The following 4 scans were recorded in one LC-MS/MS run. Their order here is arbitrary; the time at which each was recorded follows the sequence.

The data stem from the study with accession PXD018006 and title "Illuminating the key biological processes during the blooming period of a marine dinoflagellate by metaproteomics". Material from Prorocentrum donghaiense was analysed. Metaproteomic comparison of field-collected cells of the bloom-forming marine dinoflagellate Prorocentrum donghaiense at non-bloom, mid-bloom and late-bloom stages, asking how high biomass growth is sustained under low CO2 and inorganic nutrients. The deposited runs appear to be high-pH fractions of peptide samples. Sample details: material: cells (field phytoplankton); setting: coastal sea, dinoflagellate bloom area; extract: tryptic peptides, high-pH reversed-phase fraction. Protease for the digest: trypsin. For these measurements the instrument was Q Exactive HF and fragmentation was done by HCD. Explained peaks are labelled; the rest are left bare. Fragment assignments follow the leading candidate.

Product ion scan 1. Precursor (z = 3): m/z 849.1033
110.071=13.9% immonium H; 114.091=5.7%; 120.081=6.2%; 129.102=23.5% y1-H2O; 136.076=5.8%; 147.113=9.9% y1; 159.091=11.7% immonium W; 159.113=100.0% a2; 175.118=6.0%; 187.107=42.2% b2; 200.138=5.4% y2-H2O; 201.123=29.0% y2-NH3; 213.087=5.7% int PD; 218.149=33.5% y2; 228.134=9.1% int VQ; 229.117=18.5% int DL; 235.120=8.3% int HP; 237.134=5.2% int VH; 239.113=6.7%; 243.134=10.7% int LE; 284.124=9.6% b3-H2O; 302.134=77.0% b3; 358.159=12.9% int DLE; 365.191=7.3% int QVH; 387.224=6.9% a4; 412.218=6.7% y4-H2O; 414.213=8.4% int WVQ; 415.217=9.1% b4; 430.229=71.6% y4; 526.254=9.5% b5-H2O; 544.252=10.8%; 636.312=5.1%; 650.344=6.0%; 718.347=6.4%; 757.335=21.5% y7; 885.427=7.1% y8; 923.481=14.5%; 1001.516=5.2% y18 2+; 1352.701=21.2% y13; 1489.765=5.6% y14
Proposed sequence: SVDLEWVQVHPTGLVKPDDPDAK (confident)
RT: 37.8 min

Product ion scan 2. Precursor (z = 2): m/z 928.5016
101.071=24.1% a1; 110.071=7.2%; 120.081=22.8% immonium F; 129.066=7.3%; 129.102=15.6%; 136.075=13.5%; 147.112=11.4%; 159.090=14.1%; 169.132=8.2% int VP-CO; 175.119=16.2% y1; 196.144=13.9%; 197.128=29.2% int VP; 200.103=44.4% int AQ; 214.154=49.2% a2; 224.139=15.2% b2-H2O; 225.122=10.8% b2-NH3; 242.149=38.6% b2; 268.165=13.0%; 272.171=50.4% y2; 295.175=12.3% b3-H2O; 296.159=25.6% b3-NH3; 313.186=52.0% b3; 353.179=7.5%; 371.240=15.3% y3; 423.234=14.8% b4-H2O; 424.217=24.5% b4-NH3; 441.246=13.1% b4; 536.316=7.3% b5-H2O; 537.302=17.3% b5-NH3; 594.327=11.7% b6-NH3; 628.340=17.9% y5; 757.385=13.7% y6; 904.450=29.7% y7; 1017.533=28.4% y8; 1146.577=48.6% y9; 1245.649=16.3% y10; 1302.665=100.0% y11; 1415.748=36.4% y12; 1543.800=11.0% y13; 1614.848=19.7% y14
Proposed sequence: QLAQLGVELFEQEVPR (confident)
RT: 53.1 min

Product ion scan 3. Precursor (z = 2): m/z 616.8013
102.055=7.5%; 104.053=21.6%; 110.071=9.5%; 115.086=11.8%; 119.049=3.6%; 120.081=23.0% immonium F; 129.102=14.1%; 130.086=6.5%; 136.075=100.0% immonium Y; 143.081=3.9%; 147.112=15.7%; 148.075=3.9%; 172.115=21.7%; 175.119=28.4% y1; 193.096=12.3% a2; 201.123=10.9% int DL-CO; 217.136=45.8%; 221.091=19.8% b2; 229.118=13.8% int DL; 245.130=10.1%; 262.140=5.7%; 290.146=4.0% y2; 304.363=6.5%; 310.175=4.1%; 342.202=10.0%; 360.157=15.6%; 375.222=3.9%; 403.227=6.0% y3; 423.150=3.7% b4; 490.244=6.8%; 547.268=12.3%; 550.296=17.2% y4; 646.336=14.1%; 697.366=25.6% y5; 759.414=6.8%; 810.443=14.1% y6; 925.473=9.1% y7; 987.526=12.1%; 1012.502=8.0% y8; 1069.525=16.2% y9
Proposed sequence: YGSDLFFLDR (confident)
RT: 46.8 min

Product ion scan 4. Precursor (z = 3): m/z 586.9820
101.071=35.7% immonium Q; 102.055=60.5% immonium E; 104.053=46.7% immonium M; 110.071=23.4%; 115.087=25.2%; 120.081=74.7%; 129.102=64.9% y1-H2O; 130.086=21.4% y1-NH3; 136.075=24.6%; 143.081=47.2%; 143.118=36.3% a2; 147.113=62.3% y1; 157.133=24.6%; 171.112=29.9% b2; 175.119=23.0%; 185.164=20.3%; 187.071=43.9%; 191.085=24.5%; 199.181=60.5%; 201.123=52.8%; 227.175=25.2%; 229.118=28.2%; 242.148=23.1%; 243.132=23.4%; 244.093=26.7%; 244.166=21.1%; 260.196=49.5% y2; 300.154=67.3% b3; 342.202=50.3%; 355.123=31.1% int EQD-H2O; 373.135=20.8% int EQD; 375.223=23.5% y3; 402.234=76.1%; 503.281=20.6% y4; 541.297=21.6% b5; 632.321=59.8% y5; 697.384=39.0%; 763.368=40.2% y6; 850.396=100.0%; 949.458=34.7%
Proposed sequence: IGELQVSIVGMEQDLK (confident)
RT: 48.6 min